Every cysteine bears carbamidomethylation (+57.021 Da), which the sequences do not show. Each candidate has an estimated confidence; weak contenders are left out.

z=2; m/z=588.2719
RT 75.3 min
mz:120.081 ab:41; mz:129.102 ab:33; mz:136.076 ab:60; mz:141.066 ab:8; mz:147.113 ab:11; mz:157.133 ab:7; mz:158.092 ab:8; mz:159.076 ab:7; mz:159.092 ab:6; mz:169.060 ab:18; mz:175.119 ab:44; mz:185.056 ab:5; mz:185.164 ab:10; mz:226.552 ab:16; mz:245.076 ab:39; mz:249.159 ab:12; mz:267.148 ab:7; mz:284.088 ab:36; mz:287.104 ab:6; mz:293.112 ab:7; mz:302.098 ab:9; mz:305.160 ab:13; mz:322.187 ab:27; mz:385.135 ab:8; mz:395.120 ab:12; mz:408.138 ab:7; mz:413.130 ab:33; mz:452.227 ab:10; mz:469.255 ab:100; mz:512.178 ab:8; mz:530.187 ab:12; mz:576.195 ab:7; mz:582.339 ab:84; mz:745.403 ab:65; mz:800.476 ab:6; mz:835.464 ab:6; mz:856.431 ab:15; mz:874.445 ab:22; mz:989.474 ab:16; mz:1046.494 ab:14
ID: EGDEYIFFR
Reliability: 99%
Calculated mass: 1174.5295 Da
Mass error: -0.2 ppm
Intensity explained: 80%
Bonds covered: 8 of 8
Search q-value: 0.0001
Protein match: Phosphoesterase (MutT family) (Ferpe_1972, H9UES7)
Neutral mass: 1174.529 Da
Stretches of unproven order: none
Assignments: 469.255 = y3, 582.339 = y4, 745.403 = y5, 136.076 = Y immonium, 175.119 = y1, 120.081 = F immonium, 245.076 = internal-DE, 284.088 = b3-H2O, 413.130 = b4-H2O, 322.187 = y2, 874.445 = y6, 169.060 = b2-H2O, 989.474 = y7, 856.431 = y6-H2O, 1046.494 = y8, 305.160 = y2-NH3, 452.227 = y3-NH3, 302.098 = b3, 158.092 = y1-NH3, 293.112 = internal-EY, 408.138 = internal-DEY, 159.076 = a2, 576.195 = b5-H2O

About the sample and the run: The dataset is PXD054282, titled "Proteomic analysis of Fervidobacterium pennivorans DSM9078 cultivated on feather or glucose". Material from Fervidobacterium pennivorans DSM 9078 was analysed. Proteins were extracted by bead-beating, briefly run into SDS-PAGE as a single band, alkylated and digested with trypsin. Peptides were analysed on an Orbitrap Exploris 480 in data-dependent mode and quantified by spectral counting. Recorded for this sample: strain: DSM 9078; genome: CP003260. Proteins were subjected to digestion with trypsin. Spectrometer: Orbitrap Exploris 480.